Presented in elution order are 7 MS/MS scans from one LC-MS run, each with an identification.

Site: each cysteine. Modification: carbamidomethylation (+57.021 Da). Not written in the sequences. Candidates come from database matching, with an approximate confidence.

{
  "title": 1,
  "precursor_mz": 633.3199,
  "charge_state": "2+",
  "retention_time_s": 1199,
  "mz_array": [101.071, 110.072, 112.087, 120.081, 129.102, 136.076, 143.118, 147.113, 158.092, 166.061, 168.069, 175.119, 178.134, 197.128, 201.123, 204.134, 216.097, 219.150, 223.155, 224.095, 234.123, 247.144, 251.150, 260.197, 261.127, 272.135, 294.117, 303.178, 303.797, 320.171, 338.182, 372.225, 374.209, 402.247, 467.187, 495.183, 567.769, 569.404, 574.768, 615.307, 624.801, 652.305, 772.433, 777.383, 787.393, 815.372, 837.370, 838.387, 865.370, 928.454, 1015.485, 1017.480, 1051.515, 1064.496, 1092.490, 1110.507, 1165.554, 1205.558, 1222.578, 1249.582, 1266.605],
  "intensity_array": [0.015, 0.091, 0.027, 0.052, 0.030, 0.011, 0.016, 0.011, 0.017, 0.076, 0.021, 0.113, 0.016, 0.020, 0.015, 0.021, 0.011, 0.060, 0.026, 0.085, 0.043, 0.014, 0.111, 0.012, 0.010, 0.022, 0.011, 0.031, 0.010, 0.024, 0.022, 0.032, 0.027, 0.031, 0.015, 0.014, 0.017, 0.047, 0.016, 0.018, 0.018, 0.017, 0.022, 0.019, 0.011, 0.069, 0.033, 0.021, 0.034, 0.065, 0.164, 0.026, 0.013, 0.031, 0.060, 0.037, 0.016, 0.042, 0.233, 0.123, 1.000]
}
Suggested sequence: IHSIYYGEQR - 99%
Molecular formula: C57H84N16O17
Mass error: +4.1 ppm
Bonds covered: 6 of 9
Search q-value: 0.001
Source protein: Osteomodulin (Omd, O35103)
Assigned peaks:
| m/z | ion |
|---|---|
| 101.071 | imm. Q |
| 110.072 | imm. H |
| 112.087 | imm. R-NH3 |
| 136.076 | imm. Y |
| 158.092 | y1-NH3 |
| 175.119 | y1 |
| 223.155 | a2 |
| 251.150 | b2 |
| 303.178 | y2 |
| 320.171 | b3-H2O |
| 338.182 | b3 |
| 567.769 | y9-H2O++ |
| 624.801 | precursor-NH3++ |
| 652.305 | y5 |
| 815.372 | y6 |
| 928.454 | y7 |
| 1015.485 | y8 |

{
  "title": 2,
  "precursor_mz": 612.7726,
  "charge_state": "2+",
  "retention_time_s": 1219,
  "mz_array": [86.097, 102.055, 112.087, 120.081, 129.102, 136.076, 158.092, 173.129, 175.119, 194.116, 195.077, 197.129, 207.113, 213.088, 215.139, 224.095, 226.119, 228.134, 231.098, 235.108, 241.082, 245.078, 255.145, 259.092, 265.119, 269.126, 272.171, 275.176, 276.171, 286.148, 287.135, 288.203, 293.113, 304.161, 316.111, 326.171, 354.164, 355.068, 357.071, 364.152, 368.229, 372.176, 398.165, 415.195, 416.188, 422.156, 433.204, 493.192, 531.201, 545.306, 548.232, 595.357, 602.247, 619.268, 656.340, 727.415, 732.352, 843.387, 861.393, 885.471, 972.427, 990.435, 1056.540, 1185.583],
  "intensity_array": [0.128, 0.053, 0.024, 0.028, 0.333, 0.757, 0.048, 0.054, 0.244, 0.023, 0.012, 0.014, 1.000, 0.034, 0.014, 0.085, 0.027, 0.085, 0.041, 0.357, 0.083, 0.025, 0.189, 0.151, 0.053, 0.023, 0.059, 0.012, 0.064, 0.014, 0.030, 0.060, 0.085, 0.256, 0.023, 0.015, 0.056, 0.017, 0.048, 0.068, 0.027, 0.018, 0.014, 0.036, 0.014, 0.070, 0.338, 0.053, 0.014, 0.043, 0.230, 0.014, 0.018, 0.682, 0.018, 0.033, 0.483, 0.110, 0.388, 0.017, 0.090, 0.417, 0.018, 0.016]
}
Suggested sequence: AYEEIADEER - 99%
Molecular formula: C51H77N13O22
Mass error: +0.0 ppm
Bonds covered: 8 of 9
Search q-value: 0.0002
Source protein: Myomesin 2 (Myom2, Q14BI5)
Assigned peaks:
| m/z | ion |
|---|---|
| 86.097 | imm. L/I |
| 102.055 | imm. E |
| 112.087 | imm. R-NH3 |
| 136.076 | imm. Y |
| 158.092 | y1-NH3 |
| 175.119 | y1 |
| 207.113 | a2 |
| 231.098 | int(EE-CO) |
| 235.108 | b2 |
| 241.082 | int(EE-H2O) |
| 245.078 | int(DE) |
| 259.092 | int(EE) |
| 265.119 | int(YE-CO) |
| 286.148 | y2-H2O |
| 287.135 | y2-NH3 |
| 293.113 | int(YE) |
| 304.161 | y2 |
| 316.111 | int(ADE) |
| 354.164 | int(EEI-H2O) |
| 364.152 | b3 |
| 372.176 | int(EEI) |
| 415.195 | y3-H2O |
| 422.156 | int(YEE) |
| 433.204 | y3 |
| 493.192 | b4 |
| 531.201 | y4-NH3 |
| 548.232 | y4 |
| 602.247 | y5-NH3 |
| 619.268 | y5 |
| 732.352 | y6 |
| 843.387 | y7-H2O |
| 861.393 | y7 |
| 972.427 | y8-H2O |
| 990.435 | y8 |

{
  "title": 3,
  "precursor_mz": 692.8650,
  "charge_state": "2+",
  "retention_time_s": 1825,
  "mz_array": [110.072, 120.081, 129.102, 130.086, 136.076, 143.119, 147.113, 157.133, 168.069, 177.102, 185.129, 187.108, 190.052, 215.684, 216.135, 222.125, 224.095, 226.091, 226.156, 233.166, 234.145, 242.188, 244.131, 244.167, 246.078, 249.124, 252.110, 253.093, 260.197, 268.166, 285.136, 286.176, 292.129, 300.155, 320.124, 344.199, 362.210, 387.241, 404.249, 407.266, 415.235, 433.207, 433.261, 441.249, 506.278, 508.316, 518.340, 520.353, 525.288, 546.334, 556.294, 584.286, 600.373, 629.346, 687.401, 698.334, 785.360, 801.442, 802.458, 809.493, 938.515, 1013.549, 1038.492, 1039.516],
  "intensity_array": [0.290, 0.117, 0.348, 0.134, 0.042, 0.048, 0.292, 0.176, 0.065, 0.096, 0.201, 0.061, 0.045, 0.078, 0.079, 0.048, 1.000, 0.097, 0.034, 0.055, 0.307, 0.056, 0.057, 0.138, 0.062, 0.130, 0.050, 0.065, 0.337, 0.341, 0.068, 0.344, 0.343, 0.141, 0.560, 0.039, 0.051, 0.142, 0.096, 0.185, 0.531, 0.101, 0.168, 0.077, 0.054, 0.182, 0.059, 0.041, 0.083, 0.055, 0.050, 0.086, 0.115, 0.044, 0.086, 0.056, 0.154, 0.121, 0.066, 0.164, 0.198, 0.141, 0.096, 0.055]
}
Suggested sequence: ALDFHNSPVGISK - 99%
Molecular formula: C62H97N17O19
Mass error: +0.6 ppm
Bonds covered: 10 of 12
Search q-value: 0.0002
Assigned peaks:
| m/z | ion |
|---|---|
| 110.072 | imm. H |
| 120.081 | imm. F |
| 129.102 | y1-H2O |
| 130.086 | y1-NH3 |
| 147.113 | y1 |
| 157.133 | a2 |
| 185.129 | b2 |
| 216.135 | y2-H2O |
| 234.145 | y2 |
| 300.155 | b3 |
| 344.199 | y7++ |
| 404.249 | y4 |
| 584.286 | b5 |
| 600.373 | y6 |
| 687.401 | y7 |
| 698.334 | b6 |
| 785.360 | b7 |
| 801.442 | y8 |
| 938.515 | y9 |
| 1038.492 | b10 |

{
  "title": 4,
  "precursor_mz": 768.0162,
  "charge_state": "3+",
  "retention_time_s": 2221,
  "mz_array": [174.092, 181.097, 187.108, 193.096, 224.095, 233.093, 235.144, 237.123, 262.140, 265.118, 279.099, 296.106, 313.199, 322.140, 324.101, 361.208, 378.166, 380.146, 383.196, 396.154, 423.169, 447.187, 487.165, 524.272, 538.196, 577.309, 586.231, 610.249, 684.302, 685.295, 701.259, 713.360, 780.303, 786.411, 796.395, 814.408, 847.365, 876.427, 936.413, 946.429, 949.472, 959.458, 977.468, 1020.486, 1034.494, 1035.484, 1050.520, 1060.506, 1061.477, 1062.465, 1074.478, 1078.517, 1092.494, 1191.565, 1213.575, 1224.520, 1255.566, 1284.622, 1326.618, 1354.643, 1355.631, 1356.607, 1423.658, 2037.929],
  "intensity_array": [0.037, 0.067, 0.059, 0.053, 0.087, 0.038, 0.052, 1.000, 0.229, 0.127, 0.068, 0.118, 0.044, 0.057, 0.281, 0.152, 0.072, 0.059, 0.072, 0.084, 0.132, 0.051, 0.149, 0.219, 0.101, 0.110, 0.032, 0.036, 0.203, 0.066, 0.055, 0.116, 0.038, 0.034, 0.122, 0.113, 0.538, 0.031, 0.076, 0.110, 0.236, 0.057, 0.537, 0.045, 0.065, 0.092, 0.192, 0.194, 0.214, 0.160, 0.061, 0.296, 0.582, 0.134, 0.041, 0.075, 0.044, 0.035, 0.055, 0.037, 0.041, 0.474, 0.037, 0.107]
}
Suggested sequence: TYGVRPSSETYDVYCYVDK - 99%
Molecular formula: C102H148N24O35S
Mass error: +0.4 ppm
Bonds covered: 11 of 18
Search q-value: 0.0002
Source protein: Aggrecan core protein (Acan, Q61282)
Assigned peaks:
| m/z | ion |
|---|---|
| 237.123 | a2 |
| 262.140 | y2 |
| 265.118 | b2 |
| 279.099 | int(YD) |
| 296.106 | int(YC-CO) |
| 313.199 | int(GVR) |
| 322.140 | b3 |
| 324.101 | int(YC) |
| 361.208 | y3 |
| 378.166 | int(YDV) |
| 380.146 | int(TYD) |
| 423.169 | int(VYC) |
| 487.165 | int(YCY) |
| 524.272 | y4 |
| 538.196 | int(DVYC) |
| 577.309 | b5 |
| 586.231 | int(VYCY) |
| 684.302 | y5 |
| 847.365 | y6 |
| 946.429 | y7 |
| 949.472 | a9 |
| 959.458 | b9-H2O |
| 977.468 | b9 |
| 1050.520 | a10 |
| 1060.506 | b10-H2O |
| 1078.517 | b10 |
| 1224.520 | y9 |
| 1356.607 | b12 |
| 2037.929 | y17 |

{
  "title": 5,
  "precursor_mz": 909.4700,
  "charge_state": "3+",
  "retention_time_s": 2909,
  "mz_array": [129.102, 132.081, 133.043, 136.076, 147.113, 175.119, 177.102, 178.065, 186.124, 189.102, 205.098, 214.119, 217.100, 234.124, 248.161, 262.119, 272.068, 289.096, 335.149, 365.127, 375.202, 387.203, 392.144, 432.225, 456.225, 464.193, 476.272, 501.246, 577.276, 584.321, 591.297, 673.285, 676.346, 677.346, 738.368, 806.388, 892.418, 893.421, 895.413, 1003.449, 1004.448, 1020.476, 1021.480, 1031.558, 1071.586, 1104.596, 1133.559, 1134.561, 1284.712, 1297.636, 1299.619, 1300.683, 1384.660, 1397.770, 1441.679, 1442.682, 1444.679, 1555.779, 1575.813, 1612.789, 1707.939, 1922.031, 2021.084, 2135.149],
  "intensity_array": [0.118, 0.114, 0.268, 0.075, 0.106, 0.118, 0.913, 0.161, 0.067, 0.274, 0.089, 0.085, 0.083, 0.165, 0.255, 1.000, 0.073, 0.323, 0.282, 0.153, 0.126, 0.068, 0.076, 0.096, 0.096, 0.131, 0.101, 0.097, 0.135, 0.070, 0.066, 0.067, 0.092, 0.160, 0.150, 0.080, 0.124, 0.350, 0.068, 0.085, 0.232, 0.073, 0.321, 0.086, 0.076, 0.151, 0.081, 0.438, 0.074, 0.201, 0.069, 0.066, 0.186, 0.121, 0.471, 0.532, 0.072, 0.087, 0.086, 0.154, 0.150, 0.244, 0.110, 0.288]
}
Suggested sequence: GFCQVNVVDRPGPPVGPVIFDEVTK - 98%
Molecular formula: C123H192N32O36S
Mass error: -0.6 ppm
Bonds covered: 13 of 24
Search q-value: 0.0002
Source protein: Titin (Ttn, A2ASS6)
Assigned peaks:
| m/z | ion |
|---|---|
| 129.102 | y1-H2O |
| 133.043 | imm. C(cam) |
| 147.113 | y1 |
| 177.102 | a2 |
| 205.098 | b2 |
| 248.161 | y2 |
| 365.127 | b3 |
| 392.144 | int(FDE) |
| 476.272 | y4 |
| 591.297 | y5 |
| 738.368 | y6 |
| 1104.596 | y10 |
| 1397.770 | y13 |
| 1707.939 | y16 |
| 1922.031 | y18 |
| 2021.084 | y19 |
| 2135.149 | y20 |

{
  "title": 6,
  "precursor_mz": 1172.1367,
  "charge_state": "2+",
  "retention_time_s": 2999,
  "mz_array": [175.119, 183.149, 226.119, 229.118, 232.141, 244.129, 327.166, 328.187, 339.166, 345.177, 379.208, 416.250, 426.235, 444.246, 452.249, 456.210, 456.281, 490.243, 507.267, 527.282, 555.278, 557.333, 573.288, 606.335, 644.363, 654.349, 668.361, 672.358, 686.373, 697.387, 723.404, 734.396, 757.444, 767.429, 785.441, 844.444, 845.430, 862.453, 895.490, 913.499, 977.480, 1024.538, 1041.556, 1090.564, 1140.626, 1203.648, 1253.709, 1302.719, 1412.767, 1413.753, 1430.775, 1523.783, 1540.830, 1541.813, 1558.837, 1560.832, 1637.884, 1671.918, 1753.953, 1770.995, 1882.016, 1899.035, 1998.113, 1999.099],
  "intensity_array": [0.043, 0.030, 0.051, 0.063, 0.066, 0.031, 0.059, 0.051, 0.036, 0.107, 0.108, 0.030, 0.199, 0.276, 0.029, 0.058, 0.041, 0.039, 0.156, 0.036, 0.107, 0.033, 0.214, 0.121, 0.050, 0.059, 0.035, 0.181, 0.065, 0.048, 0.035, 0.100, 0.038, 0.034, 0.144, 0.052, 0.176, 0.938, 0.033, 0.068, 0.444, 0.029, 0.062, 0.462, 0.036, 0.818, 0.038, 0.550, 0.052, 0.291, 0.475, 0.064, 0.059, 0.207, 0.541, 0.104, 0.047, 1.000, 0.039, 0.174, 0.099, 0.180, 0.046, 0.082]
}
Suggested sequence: TDKVEVLQQVLLDQQVQFGR - 99%
Molecular formula: C103H171N29O33
Mass error: -0.2 ppm
Bonds covered: 17 of 19
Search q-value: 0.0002
Source protein: Lactotransferrin (Ltf, P08071)
Assigned peaks:
| m/z | ion |
|---|---|
| 175.119 | y1 |
| 229.118 | int(VE) |
| 232.141 | y2 |
| 244.129 | int(DK) |
| 327.166 | b3-H2O |
| 328.187 | int(VEV) |
| 345.177 | b3 |
| 379.208 | y3 |
| 416.250 | a4 |
| 426.235 | b4-H2O |
| 444.246 | b4 |
| 456.281 | int(KVEV) |
| 490.243 | y4-NH3 |
| 507.267 | y4 |
| 555.278 | b5-H2O |
| 573.288 | b5 |
| 606.335 | y5 |
| 644.363 | a6 |
| 654.349 | b6-H2O |
| 672.358 | b6 |
| 734.396 | y6 |
| 757.444 | a7 |
| 767.429 | b7-H2O |
| 785.441 | b7 |
| 845.430 | y7-NH3 |
| 862.453 | y7 |
| 895.490 | b8-H2O |
| 913.499 | b8 |
| 977.480 | y8 |
| 1024.538 | b9-NH3 |
| 1041.556 | b9 |
| 1090.564 | y9 |
| 1140.626 | b10 |
| 1203.648 | y10 |
| 1253.709 | b11 |
| 1302.719 | y11 |
| 1412.767 | y12-H2O |
| 1413.753 | y12-NH3 |
| 1430.775 | y12 |
| 1540.830 | y13-H2O |
| 1541.813 | y13-NH3 |
| 1558.837 | y13 |
| 1671.918 | y14 |
| 1753.953 | y15-NH3 |
| 1770.995 | y15 |
| 1882.016 | y16-H2O |
| 1999.099 | y17 |

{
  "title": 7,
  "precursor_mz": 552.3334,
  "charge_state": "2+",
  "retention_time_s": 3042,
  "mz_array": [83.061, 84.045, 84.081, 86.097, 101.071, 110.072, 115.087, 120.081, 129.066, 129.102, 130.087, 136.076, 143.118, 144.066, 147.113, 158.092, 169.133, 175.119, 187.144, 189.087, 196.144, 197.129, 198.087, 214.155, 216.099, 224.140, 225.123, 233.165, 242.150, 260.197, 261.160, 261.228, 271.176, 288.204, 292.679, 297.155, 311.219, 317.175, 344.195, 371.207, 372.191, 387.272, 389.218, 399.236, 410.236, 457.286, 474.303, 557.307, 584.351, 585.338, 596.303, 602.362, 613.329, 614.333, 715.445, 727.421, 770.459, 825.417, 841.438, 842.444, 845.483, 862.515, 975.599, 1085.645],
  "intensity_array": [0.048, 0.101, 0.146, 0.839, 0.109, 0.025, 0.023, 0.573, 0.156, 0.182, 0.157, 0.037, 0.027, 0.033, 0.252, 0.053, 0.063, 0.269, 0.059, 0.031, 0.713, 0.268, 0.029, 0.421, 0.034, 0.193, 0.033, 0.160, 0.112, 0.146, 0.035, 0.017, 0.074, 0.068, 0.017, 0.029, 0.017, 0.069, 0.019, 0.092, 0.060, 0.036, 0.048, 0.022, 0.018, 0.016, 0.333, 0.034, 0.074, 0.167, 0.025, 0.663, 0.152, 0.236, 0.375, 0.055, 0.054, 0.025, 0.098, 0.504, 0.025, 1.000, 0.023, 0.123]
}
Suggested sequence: QIFIQSVIR - 99%
Molecular formula: C51H86N14O13
Mass error: +2.1 ppm
Bonds covered: 8 of 8
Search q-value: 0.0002
Source protein: Chitinase-like protein 3 (Chil3, O35744)
Assigned peaks:
| m/z | ion |
|---|---|
| 84.045 | imm. Q-NH3 |
| 86.097 | imm. L/I |
| 101.071 | a1 |
| 120.081 | imm. F |
| 158.092 | y1-NH3 |
| 175.119 | y1 |
| 198.087 | int(QS-H2O) |
| 214.155 | a2 |
| 216.099 | int(QS) |
| 224.140 | b2-H2O |
| 225.123 | b2-NH3 |
| 233.165 | int(IF-CO) |
| 242.150 | b2 |
| 261.160 | int(IF) |
| 271.176 | y2-NH3 |
| 288.204 | y2 |
| 292.679 | y5-H2O++ |
| 371.207 | b3-H2O |
| 372.191 | b3-NH3 |
| 387.272 | y3 |
| 389.218 | b3 |
| 474.303 | y4 |
| 584.351 | y5-H2O |
| 585.338 | y5-NH3 |
| 602.362 | y5 |
| 613.329 | b5-NH3 |
| 715.445 | y6 |
| 845.483 | y7-NH3 |
| 862.515 | y7 |
| 975.599 | y8 |

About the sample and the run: Source organism: Mus musculus. The study asks whether intra-articular senolytic treatment (UBX0101, a p53/MDM2 interaction inhibitor) changes oxidative post-translational modifications (advanced glycation and lipoxidation end products) and protein abundance in knee joint cartilage of young and aged mice with surgically induced osteoarthritis. Young (10 week) and aged (19 month) male mice received anterior cruciate ligament transection and then vehicle or UBX0101 injections, and cartilage proteins were analysed by label-free proteomics. Sample details: strain: C57BL/6; material: knee joint cartilage; health: osteoarthritis (anterior cruciate ligament transection). Protein digestion was performed with trypsin. Analysis was carried out on Q Exactive HF.